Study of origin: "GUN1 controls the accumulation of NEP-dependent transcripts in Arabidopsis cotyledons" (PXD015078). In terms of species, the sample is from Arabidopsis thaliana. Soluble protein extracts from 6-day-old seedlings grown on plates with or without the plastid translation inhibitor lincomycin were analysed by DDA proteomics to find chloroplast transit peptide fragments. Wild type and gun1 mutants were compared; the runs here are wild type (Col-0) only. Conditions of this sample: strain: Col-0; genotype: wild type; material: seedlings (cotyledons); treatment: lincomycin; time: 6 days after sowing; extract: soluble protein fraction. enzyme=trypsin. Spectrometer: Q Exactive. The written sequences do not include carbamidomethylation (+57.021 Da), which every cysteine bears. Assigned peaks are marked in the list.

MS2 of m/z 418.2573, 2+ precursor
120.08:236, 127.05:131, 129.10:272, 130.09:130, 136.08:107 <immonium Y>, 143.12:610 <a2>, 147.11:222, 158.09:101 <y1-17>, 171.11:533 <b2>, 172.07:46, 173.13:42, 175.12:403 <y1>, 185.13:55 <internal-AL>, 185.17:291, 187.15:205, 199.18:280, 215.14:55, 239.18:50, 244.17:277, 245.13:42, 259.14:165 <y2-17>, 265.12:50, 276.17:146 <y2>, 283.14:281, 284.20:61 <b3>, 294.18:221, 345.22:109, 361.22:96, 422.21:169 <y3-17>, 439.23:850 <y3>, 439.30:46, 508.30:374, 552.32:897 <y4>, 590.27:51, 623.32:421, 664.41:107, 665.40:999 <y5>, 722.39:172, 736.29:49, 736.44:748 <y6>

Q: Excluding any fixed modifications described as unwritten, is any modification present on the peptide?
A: None.

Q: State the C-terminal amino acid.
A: Arginine (R)

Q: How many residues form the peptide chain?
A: Residues: 7.

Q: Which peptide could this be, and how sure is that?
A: VALIYTR
ID confidence: 0.99

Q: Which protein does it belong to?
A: Pre-mRNA-processing factor 39-1 (PRP39-1, Q93ZR3), residues 227 to 233; the same sequence is also encoded elsewhere (other genes: 5).

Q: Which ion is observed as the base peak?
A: The ion at m/z 665.40 is y5, corresponding to the last 5 residues (LIYTR), charge 1+.

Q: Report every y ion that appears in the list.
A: y1, y2, y3, y4, y5 and y6.

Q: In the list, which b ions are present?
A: b2 and b3.